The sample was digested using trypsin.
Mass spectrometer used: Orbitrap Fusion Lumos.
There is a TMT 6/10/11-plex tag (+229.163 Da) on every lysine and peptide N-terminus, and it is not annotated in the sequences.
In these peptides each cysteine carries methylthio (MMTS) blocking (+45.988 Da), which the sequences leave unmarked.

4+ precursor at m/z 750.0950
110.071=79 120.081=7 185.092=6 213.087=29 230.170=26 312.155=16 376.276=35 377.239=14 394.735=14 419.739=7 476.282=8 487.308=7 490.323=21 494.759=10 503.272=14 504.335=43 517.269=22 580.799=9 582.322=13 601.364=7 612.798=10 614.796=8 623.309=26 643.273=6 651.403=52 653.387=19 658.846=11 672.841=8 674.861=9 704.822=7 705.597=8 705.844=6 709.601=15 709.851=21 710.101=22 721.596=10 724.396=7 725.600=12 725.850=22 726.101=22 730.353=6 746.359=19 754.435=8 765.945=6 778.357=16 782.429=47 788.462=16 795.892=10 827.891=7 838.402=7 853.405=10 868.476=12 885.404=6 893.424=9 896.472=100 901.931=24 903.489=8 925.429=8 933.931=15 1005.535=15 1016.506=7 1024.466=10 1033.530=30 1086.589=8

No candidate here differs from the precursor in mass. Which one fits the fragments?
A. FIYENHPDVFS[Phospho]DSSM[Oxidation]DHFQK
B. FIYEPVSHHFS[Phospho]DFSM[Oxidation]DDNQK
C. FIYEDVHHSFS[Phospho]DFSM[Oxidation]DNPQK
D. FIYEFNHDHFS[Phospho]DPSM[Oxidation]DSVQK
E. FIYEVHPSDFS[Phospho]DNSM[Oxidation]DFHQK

A - FIYENHPDVFS[Phospho]DSSM[Oxidation]DHFQK. Number of matched b and y ions: 16 for A, 6 for B, 6 for C, 6 for D and 9 for E.

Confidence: highly likely, 95%
Assignments:
immonium H 110.071
immonium F 120.081
internal-PD-CO 185.092
internal-PD 213.087
intact tag 230.170
internal-PDV 312.155
y_1 376.276
b_1 377.239
y_4²⁺ 394.735
y_2-NH3 487.308
b_2 490.323
y_2 504.335
b_6²⁺ 517.269
y_8-CH4SO²⁺ 580.799
y_8²⁺ 612.798
b_8-NH3²⁺ 614.796
b_8²⁺ 623.309
y_3 651.403
b_3 653.387
b_9²⁺ 672.841
y_10-H3PO4²⁺ 704.822
precursor-H3PO4⁴⁺ 725.600
precursor-H3PO4⁴⁺ iso1 725.850
precursor-H3PO4⁴⁺ iso2 726.101
a_4 754.435
y_11-H3PO4²⁺ 778.357
b_4 782.429
y_4 788.462
y_12-H3PO4²⁺ 827.891
b_12-H3PO4²⁺ 838.402
a_5 868.476
y_13-H3PO4²⁺ 885.404
b_5 896.472
y_5 903.489
b_14-H3PO4²⁺ 925.429
y_14-H3PO4²⁺ 933.931
a_6 1005.535
b_6-NH3 1016.506
b_6 1033.530